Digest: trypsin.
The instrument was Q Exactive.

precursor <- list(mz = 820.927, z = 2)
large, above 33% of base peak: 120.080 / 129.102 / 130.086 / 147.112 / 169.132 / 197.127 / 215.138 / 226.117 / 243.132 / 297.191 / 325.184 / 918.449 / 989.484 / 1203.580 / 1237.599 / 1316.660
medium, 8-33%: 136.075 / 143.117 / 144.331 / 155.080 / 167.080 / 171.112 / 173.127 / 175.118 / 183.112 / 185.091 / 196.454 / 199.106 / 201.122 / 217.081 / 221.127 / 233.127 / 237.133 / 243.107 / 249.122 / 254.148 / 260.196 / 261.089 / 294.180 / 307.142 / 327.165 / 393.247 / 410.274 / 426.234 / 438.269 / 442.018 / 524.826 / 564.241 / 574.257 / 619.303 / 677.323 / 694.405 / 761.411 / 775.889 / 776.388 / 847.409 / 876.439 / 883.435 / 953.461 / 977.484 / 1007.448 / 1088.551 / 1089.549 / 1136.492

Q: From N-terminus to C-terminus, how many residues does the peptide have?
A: The peptide is 16 residues long.

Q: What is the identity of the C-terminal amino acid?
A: K (lysine).

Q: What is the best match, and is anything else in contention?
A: AGPVLDVAANSQEELK
Probability correct: 99%

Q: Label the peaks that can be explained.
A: 129.102 is y1-H2O | 130.086 is y1-NH3 | 147.112 is y1 | 226.117 is b3 | 254.148 is internal GPV | 260.196 is y2 | 297.191 is a4 | 325.184 is b4 | 410.274 is a5 | 438.269 is b5 | 847.409 is y7 | 918.449 is y8 | 989.484 is y9 | 1088.551 is y10 | 1089.549 is y10 13C | 1203.580 is y11 | 1316.660 is y12